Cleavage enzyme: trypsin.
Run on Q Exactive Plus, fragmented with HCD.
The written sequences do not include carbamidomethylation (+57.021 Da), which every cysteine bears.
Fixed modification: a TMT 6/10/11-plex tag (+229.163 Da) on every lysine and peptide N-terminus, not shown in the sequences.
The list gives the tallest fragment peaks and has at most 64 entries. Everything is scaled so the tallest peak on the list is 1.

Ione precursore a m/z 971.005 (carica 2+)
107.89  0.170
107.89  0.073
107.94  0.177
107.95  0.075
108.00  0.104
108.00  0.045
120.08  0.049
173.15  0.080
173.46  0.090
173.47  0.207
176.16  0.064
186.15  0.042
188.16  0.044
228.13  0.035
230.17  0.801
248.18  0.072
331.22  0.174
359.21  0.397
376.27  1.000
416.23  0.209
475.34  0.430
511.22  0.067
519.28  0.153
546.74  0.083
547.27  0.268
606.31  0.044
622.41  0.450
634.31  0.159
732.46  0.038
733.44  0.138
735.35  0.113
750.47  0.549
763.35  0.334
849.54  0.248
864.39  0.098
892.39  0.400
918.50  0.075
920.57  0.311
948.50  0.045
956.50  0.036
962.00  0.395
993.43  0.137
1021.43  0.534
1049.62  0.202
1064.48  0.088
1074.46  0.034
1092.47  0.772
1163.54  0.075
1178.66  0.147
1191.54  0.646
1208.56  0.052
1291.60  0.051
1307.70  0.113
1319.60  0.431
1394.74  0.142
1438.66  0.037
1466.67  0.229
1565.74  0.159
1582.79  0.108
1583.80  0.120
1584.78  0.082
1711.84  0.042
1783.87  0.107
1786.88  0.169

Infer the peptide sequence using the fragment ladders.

The neutral mass of the precursor (m/z 971.005, 2+) is 1939.995 Da.

y series, read from the C-terminus, starting from water plus a proton (19.018):
y1 376.27: +357.25 = K(+229.16)
y2 475.34: +99.07 = V
y3 622.41: +147.07 = F
y4 750.47: +128.06 = Q
y5 849.54: +99.07 = V
y6 920.57: +71.03 = A
y7 1049.62: +129.05 = E
y8 1178.66: +129.04 = E
y9 1307.70: +129.04 = E
y10 1394.74: +87.04 = S
y12 1582.79: +188.05 = a gap that may be G + M (this step gives no order)
The gap from the last y ion to the whole peptide (MH+) is 358.21, which corresponds to E with the terminal +229.16

b series | from N-terminus | start H+ (1.007):
b1 359.21: +358.20 = E with the terminal +229.16
b2 416.23: +57.02 = G
b3 547.27: +131.04 = M
b4 634.31: +87.04 = S
b5 763.35: +129.04 = E
b6 892.39: +129.04 = E
b7 1021.43: +129.04 = E
b8 1092.47: +71.04 = A
b9 1191.54: +99.07 = V
b10 1319.60: +128.06 = Q
b11 1466.67: +147.07 = F
b12 1565.74: +99.07 = V
Beyond the last b ion, up to the whole peptide (MH+, less water): 357.25 = K(+229.16)

The matched peptide reads EGMSEEEAVQFVK and has a calculated mass of 1939.997 Da.

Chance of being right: 0.99
What each peak is: {"120.08": "imm. F", "228.13": "internal VQ", "230.17": "tag ion", "331.22": "a1", "359.21": "b1", "376.27": "y1", "416.23": "b2", "475.34": "y2", "519.28": "a3", "547.27": "b3", "606.31": "a4", "622.41": "y3", "634.31": "b4", "732.46": "y4-H2O", "733.44": "y4-NH3", "735.35": "a5", "750.47": "y4", "763.35": "b5", "849.54": "y5", "864.39": "a6", "892.39": "b6", "920.57": "y6", "962.00": "precursor-H2O^2", "993.43": "a7", "1021.43": "b7", "1049.62": "y7", "1064.48": "a8", "1074.46": "b8-H2O", "1092.47": "b8", "1163.54": "a9", "1178.66": "y8", "1191.54": "b9", "1291.60": "a10", "1307.70": "y9", "1319.60": "b10", "1394.74": "y10", "1438.66": "a11", "1466.67": "b11", "1565.74": "b12", "1582.79": "y12", "1583.80": "y12 M+1"}